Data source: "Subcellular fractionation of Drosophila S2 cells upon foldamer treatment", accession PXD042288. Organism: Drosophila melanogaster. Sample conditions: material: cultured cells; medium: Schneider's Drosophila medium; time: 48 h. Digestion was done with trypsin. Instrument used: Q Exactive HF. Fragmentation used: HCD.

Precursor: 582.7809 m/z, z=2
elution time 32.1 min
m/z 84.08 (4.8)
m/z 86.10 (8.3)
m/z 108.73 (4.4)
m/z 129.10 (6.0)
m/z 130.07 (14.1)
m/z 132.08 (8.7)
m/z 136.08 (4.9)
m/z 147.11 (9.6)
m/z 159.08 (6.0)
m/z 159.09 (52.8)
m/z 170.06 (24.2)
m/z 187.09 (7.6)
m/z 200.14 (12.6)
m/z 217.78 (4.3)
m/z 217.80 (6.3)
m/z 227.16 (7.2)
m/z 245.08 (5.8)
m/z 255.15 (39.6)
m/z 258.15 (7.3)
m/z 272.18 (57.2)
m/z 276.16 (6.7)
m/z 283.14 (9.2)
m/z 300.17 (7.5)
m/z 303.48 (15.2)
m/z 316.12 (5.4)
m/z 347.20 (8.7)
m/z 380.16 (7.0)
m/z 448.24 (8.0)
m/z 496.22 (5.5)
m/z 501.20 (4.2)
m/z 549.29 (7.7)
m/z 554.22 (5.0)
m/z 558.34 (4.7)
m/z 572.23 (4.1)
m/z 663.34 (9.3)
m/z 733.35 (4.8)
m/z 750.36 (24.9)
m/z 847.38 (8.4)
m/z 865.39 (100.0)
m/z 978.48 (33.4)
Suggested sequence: WLDSNTTAEK (prob. 0.99)
Modifications: none | Elemental formula: C50H77N13O19 | Error: +1.2 ppm | Matched intensity: 63% | Bond coverage: 9 of 9 | Observed mass: 1163.547 Da | Order taken from the database: none
Annotation:
m/z 84.08 (4.8) [immonium K-NH3]
m/z 86.10 (8.3) [immonium L/I]
m/z 108.73 (4.4) [n/a]
m/z 129.10 (6.0) [y1-H2O+]
m/z 130.07 (14.1) [n/a]
m/z 132.08 (8.7) [n/a]
m/z 136.08 (4.9) [n/a]
m/z 147.11 (9.6) [y1+]
m/z 159.08 (6.0) [n/a]
m/z 159.09 (52.8) [immonium W]
m/z 170.06 (24.2) [n/a]
m/z 187.09 (7.6) [n/a]
m/z 200.14 (12.6) [n/a]
m/z 217.78 (4.3) [n/a]
m/z 217.80 (6.3) [n/a]
m/z 227.16 (7.2) [n/a]
m/z 245.08 (5.8) [n/a]
m/z 255.15 (39.6) [n/a]
m/z 258.15 (7.3) [y2-H2O+]
m/z 272.18 (57.2) [a2+]
m/z 276.16 (6.7) [y2+]
m/z 283.14 (9.2) [n/a]
m/z 300.17 (7.5) [b2+]
m/z 303.48 (15.2) [n/a]
m/z 316.12 (5.4) [n/a]
m/z 347.20 (8.7) [y3+]
m/z 380.16 (7.0) [n/a]
m/z 448.24 (8.0) [y4+]
m/z 496.22 (5.5) [n/a]
m/z 501.20 (4.2) [n/a]
m/z 549.29 (7.7) [y5+]
m/z 554.22 (5.0) [n/a]
m/z 558.34 (4.7) [n/a]
m/z 572.23 (4.1) [n/a]
m/z 663.34 (9.3) [y6+]
m/z 733.35 (4.8) [n/a]
m/z 750.36 (24.9) [y7+]
m/z 847.38 (8.4) [y8-H2O+]
m/z 865.39 (100.0) [y8+]
m/z 978.48 (33.4) [y9+]